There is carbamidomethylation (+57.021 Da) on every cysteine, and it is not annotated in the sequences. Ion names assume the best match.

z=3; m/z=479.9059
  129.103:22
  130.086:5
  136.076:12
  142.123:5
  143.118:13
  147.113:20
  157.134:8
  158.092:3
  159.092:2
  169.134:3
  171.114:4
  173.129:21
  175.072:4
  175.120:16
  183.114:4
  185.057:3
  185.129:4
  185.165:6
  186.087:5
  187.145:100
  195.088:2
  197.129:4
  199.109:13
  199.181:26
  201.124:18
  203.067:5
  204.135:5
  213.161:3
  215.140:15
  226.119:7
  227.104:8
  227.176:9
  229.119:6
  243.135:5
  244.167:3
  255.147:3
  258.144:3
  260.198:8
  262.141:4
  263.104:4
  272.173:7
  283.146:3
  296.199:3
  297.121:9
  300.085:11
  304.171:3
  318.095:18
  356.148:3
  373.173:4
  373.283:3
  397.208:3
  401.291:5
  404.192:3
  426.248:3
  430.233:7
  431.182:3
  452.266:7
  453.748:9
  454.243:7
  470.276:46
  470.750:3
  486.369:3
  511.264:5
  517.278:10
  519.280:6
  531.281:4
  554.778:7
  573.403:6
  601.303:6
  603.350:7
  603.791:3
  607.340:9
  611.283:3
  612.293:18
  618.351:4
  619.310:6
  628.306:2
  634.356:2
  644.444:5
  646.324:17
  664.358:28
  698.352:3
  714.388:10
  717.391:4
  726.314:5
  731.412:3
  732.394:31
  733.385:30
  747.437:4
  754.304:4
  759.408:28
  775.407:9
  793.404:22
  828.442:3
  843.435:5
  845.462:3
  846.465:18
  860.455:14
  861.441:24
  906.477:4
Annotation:
175.12 → y1
272.17 → y2
470.28 → y4
607.34 → y5
304.17 → y5(2+)
664.36 → y6
793.40 → y7
397.21 → y7(2+)
906.48 → y8
453.75 → y8(2+)
511.26 → y9(2+)
554.78 → y10(2+)
612.29 → y11(2+)
215.14 → b2
158.09 → y1-NH3
255.15 → y2-NH3
452.27 → y4-H2O
775.41 → y7-H2O
197.13 → b2-H2O
187.15 → a2
300.09 → int. DSD-H2O
318.10 → int. DSD
431.18 → int. IDSD
Likeliest peptide: TIDSDLEGHPTPR, 99%
Mods: none
Elemental formula: C60H96N18O23
Theoretical neutral mass: 1436.6896 Da
Error: +4.4 ppm
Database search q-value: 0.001
Observed mass: 1436.696 Da

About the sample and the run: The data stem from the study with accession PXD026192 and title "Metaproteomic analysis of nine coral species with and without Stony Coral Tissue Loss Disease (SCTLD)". Sample conditions: organism: Colpophyllia natans; material: coral nubbin (tissue with skeleton). Protein cleavage by trypsin. Mass spectrometer: Orbitrap Fusion Lumos.